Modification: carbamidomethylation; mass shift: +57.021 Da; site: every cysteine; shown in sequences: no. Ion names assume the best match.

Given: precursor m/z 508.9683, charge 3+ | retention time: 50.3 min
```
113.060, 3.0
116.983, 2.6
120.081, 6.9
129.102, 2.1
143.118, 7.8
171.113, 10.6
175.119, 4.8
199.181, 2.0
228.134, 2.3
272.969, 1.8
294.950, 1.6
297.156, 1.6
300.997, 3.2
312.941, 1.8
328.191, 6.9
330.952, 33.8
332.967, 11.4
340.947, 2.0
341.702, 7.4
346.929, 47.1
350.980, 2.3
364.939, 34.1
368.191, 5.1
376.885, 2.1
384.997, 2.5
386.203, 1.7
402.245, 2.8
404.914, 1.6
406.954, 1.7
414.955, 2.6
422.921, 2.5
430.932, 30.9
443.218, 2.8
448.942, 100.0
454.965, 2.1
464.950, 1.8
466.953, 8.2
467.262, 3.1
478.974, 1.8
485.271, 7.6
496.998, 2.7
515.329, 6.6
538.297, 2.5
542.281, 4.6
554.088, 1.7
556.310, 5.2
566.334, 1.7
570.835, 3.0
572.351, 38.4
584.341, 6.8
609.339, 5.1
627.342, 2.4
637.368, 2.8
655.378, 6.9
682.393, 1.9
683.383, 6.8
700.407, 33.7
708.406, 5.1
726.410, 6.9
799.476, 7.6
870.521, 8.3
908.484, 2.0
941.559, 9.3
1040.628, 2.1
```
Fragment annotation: 175.119: y1 +R, 402.245: y3 +NL, 515.329: y4 +L, 572.351: y5 +G, 700.407: y6 +Q, 799.476: y7 +V, 870.521: y8 +A, 941.559: y9 +A, 1040.628: y10 +V, 171.113: b2 +VA, 386.203: b5 +AGS, 485.271: b6 +V, 584.341: b7 +V, 655.378: b8 +A, 726.410: b9 +A, 683.383: y6-NH3, 368.191: b5-H2O, 467.262: b6-H2O, 566.334: b7-H2O, 637.368: b8-H2O, 708.406: b9-H2O, 143.118: a2
Putative peptide: VAAGSVVAAVQGLNLR, probability 99%
Modifications: none | Elemental formula: C66H117N21O20 | Mass error: +3.1 ppm | Share of listed intensity explained: 34% | Cleavages seen: 11 of 15 | Protein match: G1/S-specific cyclin-D1 (CCND1, P24385) | Taxon: Homo sapiens

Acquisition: Taxon: Homo sapiens. Method used for fragmentation: HCD.